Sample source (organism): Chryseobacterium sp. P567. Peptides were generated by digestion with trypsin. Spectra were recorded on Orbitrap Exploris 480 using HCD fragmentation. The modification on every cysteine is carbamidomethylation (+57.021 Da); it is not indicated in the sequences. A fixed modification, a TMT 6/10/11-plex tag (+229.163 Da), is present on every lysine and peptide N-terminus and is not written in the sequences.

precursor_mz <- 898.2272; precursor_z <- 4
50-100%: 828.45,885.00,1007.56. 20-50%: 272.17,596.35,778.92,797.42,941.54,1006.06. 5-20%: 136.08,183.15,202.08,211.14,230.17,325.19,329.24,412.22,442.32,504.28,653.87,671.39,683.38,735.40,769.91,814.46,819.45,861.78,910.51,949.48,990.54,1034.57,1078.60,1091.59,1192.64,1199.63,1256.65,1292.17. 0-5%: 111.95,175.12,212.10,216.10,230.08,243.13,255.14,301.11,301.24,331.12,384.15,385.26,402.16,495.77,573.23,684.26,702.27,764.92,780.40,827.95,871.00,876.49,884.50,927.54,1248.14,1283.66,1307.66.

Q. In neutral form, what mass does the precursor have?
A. 3588.880 Da, the result of (m/z minus 1.00728) times 4.

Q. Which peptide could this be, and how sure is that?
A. VINDYDKYSVLIEGNTDNAPLNSPNLPR (99%)

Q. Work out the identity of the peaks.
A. y(1) at 175.12 | y(2) at 272.17 | y(3) at 385.26 | y(5) at 596.35 | y(6) at 683.38 | y(7) at 797.42 | y(8) at 910.51 | y(9) at 1007.56 | y(9) 2+ at 504.28 | y(10) at 1078.60 | y(11) at 1192.64 | y(12) at 1307.66 | b(1) at 329.24 | b(2) at 442.32 | b(4) at 671.39 | b(6) at 949.48 | b(7) 2+ at 653.87 | b(8) 2+ at 735.40 | b(9) 2+ at 778.92 | b(10) 2+ at 828.45 | b(11) 2+ at 885.00 | b(12) 2+ at 941.54 | b(13) 2+ at 1006.06 | b(14) 2+ at 1034.57 | b(15) 2+ at 1091.59 | b(17) 2+ at 1199.63 | b(18) 2+ at 1256.65 | b(19) 2+ at 1292.17 | y(2)-NH3 at 255.14 | y(7)-NH3 at 780.40 | y(9)-NH3 at 990.54 | y(9)-NH3 2+ at 495.77 | b(9)-H2O 2+ at 769.91 | b(10)-H2O 2+ at 819.45 | b(11)-NH3 2+ at 876.49 | b(18)-NH3 2+ at 1248.14 | b(19)-NH3 2+ at 1283.66 | a(1) at 301.24 | internal PL-CO at 183.15 | internal PL at 211.14 | internal PN at 212.10 | internal NT at 216.10 | internal ND at 230.08 | internal IE at 243.13 | internal EGN at 301.11 | internal PLN at 325.19 | internal NTD at 331.12 | internal EGNT at 402.16 | internal PLNS at 412.22 | imm Y at 136.08 | intact tag at 230.17

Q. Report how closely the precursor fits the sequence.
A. theoretical_mz=898.2280; error=-0.9 ppm.